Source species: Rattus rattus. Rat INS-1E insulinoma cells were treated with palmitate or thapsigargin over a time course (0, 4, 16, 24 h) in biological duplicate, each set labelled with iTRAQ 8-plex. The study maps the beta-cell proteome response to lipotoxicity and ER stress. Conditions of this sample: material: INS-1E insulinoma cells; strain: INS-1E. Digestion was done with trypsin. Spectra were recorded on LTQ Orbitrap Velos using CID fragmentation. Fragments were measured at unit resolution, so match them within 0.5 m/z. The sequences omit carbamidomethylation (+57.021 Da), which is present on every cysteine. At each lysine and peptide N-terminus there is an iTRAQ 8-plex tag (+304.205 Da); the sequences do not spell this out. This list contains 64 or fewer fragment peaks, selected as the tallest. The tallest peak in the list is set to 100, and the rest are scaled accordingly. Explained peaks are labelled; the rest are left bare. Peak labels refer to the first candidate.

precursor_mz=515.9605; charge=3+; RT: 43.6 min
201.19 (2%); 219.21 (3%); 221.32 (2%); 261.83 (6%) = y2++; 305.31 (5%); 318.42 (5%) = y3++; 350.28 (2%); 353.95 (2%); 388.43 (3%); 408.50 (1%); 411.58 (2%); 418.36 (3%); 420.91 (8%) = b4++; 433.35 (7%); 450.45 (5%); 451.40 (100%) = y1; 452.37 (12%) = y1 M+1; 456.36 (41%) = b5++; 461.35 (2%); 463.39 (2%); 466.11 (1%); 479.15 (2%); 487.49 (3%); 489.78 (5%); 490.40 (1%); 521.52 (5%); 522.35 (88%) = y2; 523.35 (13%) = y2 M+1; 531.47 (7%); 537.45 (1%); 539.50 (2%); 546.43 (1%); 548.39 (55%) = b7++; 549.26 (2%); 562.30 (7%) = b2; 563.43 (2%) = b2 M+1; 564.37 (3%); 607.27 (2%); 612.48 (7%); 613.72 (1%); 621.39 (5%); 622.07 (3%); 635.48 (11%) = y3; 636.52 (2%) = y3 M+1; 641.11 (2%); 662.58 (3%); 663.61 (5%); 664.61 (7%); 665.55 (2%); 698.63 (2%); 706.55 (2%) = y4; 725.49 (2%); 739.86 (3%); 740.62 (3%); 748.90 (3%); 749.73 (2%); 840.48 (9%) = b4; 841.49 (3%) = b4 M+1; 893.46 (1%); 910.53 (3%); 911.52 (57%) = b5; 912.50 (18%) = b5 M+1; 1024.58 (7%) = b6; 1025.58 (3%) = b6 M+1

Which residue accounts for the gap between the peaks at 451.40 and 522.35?
That is a gap of 70.95, so it matches alanine (A) (residue mass 71.04).

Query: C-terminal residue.
Lysine, i.e. K.

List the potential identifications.
* QEYDALAK (99%)